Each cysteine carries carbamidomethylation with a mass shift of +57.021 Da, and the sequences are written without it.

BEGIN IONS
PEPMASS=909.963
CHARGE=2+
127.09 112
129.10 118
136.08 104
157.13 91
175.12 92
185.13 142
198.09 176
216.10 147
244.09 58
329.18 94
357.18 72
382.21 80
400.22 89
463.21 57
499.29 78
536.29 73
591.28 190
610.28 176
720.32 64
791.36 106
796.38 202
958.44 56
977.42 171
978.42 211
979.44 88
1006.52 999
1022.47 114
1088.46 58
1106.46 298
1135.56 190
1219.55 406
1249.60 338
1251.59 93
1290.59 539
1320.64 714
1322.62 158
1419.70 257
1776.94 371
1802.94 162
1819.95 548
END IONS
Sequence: ALSQVANEPISVFCAGR
Assignment confidence: 0.99
Modifications: only the fixed ones
Theoretical neutral mass: 1817.9094 Da
Share of listed intensity explained: 49%
Bonds covered: 10 of 16
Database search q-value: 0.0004
Protein's organism: Enterobacter cloacae
Peak labels:
| m/z | ion |
|---|---|
| 157.13 | a2 |
| 175.12 | y1 |
| 185.13 | b2 |
| 198.09 | SQ-H2O internal |
| 216.10 | SQ internal |
| 244.09 | NE internal |
| 329.18 | LSQ internal |
| 382.21 | b4-H2O |
| 400.22 | b4 |
| 463.21 | y4 |
| 499.29 | b5 |
| 610.28 | y5 |
| 796.38 | y7 |
| 1006.52 | y9 |
| 1135.56 | y10 |
| 1249.60 | y11 |
| 1320.64 | y12 |
| 1419.70 | y13 |

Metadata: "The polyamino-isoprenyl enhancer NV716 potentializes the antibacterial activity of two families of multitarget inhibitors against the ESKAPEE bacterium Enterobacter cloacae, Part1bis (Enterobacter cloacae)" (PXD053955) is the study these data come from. The sample is from Enterobacter cloacae. Conditions of this sample: strain: ATCC 23355; material: cell lysate; extract: streptavidin enrichment of click-labelled proteins. The protease here was trypsin. Run on Q Exactive Plus. The software merged each recognised isotope cluster into one peak at charge 1.